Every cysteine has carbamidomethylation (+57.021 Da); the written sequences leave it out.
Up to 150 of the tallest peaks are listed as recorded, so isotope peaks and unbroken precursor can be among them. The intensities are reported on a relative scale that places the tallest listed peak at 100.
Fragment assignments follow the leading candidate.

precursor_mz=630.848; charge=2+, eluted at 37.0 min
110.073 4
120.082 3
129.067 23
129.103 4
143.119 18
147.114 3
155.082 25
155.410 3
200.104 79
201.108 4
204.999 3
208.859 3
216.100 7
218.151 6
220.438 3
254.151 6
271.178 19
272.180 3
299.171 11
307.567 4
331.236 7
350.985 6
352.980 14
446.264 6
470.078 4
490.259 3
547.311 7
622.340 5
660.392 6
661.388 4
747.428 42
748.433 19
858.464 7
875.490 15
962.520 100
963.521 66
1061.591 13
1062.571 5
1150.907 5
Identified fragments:
147.114 → y1
218.151 → y2
331.236 → y3
446.264 → y4
547.311 → y5
660.392 → y6
747.428 → y7
875.490 → y8
962.520 → y9
1061.591 → y10
129.067 → b2
200.104 → b3
299.171 → b4
129.103 → y1-18
858.464 → y8-17
271.178 → a4
622.340 → precursor-17^2
216.100 → SQ internal
201.108 → b3 isotope
272.180 → a4 isotope
748.433 → y7 isotope
963.521 → y9 isotope
Call: GAAVSQSLTDLAK [confident, 99%]
Elemental formula: C53H93N15O20 | Calculated mass: 1259.6721 Da | Cleavages seen: 11 of 12 | Species: Homo sapiens | Measured neutral mass: 1259.681 Da | Order not fixed by the main ion series: G1-A2

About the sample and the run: The material is from Homo sapiens. Which fragmentation method? HCD.